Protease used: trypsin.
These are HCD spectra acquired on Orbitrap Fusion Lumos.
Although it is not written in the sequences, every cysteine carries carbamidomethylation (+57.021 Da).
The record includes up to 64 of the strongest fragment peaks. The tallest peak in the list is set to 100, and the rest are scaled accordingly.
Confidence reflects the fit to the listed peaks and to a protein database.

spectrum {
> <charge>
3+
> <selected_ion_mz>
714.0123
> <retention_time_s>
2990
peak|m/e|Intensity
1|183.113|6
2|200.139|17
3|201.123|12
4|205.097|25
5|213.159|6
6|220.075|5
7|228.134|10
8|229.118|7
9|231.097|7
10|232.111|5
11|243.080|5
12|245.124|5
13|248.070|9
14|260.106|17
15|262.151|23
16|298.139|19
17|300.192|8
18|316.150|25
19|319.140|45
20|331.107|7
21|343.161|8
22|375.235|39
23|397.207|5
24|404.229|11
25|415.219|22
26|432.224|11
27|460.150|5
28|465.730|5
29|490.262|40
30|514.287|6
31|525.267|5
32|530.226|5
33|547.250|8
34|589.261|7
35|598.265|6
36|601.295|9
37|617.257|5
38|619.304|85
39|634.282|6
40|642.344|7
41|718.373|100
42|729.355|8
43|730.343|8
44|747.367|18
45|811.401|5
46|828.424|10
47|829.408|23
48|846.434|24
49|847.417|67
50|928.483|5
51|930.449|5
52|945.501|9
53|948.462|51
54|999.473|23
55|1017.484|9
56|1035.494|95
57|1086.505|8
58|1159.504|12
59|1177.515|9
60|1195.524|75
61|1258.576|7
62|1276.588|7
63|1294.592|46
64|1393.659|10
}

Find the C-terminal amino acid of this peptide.
Arginine (R).

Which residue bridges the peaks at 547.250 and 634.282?
Difference 87.032, in line with serine (S) (residue mass 87.032).

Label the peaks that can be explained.
* 262.151 = y_2 +SR
* 375.235 = y_3 +L
* 490.262 = y_4 +D
* 619.304 = y_5 +E
* 718.373 = y_6 +V
* 847.417 = y_7 +E
* 948.462 = y_8 +T
* 1035.494 = y_9 +S
* 1195.524 = y_10 +C
* 598.265 = y_10^2
* 1294.592 = y_11 +V
* 1393.659 = y_12 +V
* 205.097 = b_2 +GF
* 319.140 = b_3 +N
* 432.224 = b_4 +I
* 547.250 = b_5 +D
* 634.282 = b_6 +S
* 747.367 = b_7 +L
* 846.434 = b_8 +V
* 945.501 = b_9 +V
* 245.124 = y_2-NH3
* 601.295 = y_5-H2O
* 930.449 = y_8-H2O
* 465.730 = y_8-H2O^2
* 1017.484 = y_9-H2O
* 1177.515 = y_10-H2O
* 589.261 = y_10-H2O^2
* 530.226 = b_5-NH3
* 617.257 = b_6-NH3
* 729.355 = b_7-H2O
* 730.343 = b_7-NH3
* 828.424 = b_8-H2O
* 829.408 = b_8-NH3
* 928.483 = b_9-NH3
* 1276.588 = b_12-NH3
* 404.229 = a_4
* 183.113 = internal-SL-H2O
* 200.139 = internal-NI-CO
* 201.123 = internal-SL
* 213.159 = internal-LV
* 220.075 = internal-CS-CO
* 228.134 = internal-NI
* 229.118 = internal-ID
* 231.097 = internal-TE
* 232.111 = internal-VC-CO
* 248.070 = internal-CS
* 260.106 = internal-VC
* 298.139 = internal-IDS-H2O
* 300.192 = internal-SLV
* 316.150 = internal-IDS
* 343.161 = internal-NID
* 415.219 = internal-DSLV

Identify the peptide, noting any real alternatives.
GFNIDSLVVCSTEVEDLSR
Probability correct: 0.99

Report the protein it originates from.
Acetolactate synthase small subunit-like protein (CTHT_0008710, G0S046, Chaetomium thermophilum), residues 112 to 130.

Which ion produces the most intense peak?
The m/z 718.373 peak is y_6, meaning the last 6 residues (VEDLSR), charge 1+.

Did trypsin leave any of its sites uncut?
None present.

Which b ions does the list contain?
b2, b3, b4, b5, b6, b7, b8 and b9.